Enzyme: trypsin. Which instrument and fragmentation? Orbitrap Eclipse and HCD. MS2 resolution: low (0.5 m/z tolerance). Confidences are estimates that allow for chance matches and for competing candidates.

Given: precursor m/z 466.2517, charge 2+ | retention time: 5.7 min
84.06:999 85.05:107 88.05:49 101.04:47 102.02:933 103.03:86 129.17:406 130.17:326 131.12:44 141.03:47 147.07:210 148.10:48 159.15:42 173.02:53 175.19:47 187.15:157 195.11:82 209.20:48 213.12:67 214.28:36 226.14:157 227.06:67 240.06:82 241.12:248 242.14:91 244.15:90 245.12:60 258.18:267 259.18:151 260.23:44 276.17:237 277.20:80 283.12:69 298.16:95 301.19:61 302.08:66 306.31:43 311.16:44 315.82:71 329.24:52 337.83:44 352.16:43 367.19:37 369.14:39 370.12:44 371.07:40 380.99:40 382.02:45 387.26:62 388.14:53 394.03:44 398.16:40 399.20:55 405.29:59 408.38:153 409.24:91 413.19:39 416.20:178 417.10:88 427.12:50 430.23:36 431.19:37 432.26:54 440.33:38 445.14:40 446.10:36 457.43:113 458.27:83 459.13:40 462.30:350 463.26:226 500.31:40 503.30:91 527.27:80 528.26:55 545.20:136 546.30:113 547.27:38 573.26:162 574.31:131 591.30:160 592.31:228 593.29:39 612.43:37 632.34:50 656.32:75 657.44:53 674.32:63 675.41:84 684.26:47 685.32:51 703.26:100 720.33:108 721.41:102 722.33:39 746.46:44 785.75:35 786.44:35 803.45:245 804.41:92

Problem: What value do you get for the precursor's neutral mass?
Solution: 930.489 Da, obtained as 2 × (m/z − 1.00728).

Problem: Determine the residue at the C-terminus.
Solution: Lysine, symbol K.

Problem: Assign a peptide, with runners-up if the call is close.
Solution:
1. AGEKNREK (90%)
2. AWERLEK (5%)
Different peptides fit this precursor.

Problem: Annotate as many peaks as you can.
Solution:
| m/z | ion |
|---|---|
| 101.04 | a2 |
| 129.17 | b2 |
| 147.07 | y1 |
| 240.06 | b3-H2O |
| 258.18 | b3 or y2-H2O |
| 276.17 | y2 |
| 432.26 | y3 |
| 457.43 | p-H2O²⁺ |
| 500.31 | b5 |
| 546.30 | y4 |
| 547.27 | y4+i |
| 656.32 | b6 |
| 674.32 | y5 |
| 786.44 | y6-NH3 |
| 803.45 | y6 |
| 804.41 | y6+i |

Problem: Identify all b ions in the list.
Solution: b2, b5 and b6.

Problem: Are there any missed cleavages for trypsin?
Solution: 2, located after K4 and R6.

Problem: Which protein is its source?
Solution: Mis18-binding protein 1 (MIS18BP1, Q6P0N0), residues 480 to 487.

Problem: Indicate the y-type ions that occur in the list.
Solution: y1, y2, y3, y4, y5 and y6.